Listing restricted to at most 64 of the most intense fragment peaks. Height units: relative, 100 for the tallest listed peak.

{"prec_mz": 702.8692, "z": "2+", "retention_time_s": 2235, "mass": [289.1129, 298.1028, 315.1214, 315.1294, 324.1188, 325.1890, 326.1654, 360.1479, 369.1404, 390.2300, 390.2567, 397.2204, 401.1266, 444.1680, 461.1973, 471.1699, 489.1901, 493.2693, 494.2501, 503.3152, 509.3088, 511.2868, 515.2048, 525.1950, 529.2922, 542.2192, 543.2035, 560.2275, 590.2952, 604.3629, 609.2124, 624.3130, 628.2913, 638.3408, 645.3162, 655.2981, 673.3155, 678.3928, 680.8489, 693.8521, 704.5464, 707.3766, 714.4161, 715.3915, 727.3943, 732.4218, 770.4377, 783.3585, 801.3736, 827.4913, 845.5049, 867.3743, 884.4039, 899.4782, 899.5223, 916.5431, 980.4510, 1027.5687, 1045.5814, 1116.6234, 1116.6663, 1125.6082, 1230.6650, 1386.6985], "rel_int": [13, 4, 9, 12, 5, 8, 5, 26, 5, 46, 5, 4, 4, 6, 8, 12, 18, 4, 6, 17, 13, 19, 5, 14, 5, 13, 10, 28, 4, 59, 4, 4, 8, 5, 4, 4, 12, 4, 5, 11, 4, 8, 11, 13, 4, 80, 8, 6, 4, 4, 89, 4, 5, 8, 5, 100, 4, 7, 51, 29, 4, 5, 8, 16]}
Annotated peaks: 390.23 (y4), 503.32 (y5), 604.36 (y6), 732.42 (y7), 845.50 (y8), 916.54 (y9), 1045.58 (y10), 1116.62 (y11), 1230.67 (y12), 289.11 (b3), 360.15 (b4), 489.19 (b5), 560.23 (b6), 673.32 (b7), 801.37 (b8), 714.42 (y7-H2O), 715.39 (y7-NH3), 827.49 (y8-H2O), 899.52 (y9-NH3), 1027.57 (y10-H2O), 542.22 (b6-H2O), 543.20 (b6-NH3), 655.30 (b7-H2O), 783.36 (b8-H2O), 884.40 (b9-H2O), 461.20 (a5), 645.32 (a7), 693.85 (precursor-H2O^2), 315.13 (NAE internal)
Leading candidate: SSNAEAIQTISVGK
Est. probability: 99%
Runners-up: none
Elemental formula: C58H101N17O23
Monoisotopic mass: 1403.7256 Da
Share of listed intensity explained: 75%
Bonds covered: 9 of 13
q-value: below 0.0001
Precursor neutral mass: 1403.724 Da
Stretches of unproven order: S11-K14

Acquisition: The protein sample was treated with trypsin for digestion. The instrument in this experiment was timsTOF Pro.